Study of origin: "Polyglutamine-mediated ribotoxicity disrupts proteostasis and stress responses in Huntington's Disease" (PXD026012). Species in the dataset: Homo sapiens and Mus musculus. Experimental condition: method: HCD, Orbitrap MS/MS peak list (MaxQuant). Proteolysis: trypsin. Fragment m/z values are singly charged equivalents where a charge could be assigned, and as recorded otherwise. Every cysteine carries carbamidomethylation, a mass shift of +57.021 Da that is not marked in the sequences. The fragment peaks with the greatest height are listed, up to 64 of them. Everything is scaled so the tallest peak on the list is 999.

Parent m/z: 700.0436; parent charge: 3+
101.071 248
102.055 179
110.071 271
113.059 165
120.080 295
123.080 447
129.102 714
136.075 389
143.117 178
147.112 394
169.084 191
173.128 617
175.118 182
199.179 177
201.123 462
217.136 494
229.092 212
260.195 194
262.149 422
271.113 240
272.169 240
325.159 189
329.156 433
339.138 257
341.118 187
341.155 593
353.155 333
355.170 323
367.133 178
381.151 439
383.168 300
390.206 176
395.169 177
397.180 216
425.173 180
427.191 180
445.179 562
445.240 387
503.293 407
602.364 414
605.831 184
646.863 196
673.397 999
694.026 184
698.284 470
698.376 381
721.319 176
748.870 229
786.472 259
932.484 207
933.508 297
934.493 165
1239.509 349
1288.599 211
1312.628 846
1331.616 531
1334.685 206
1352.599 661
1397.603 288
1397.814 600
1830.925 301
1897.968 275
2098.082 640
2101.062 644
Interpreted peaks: 175.12 -> y1 +R, 262.15 -> y2 +S, 390.21 -> y3 +Q, 503.29 -> y4 +L, 602.36 -> y5 +V, 673.40 -> y6 +A, 786.47 -> y7 +I, 1897.97 -> y17, 201.12 -> b2 +SL, 1312.63 -> b12, 748.87 -> b14^2 +IA, 173.13 -> a2, 694.03 -> precursor-H2O^3, 101.07 -> imm. Q, 102.06 -> imm. E, 110.07 -> imm. H
What it could be:
  SLETEHKAVTSEIAVLQSR (confidence 90%)
Modifications: none
Molecular formula: C89H152N26O32
Monoisotopic mass: 2097.1066 Da
Precursor mass error: +1.1 ppm
Explained intensity: 28%
Bonds covered: 8 of 18
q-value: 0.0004
Protein match: Dolichyl-diphosphooligosaccharide--protein glycosyltransferase subunit 1 (Rpn1, Q91YQ5)
Residues: 519-537
Species: Mus musculus
Order taken from the database: S1-L2, E3-E12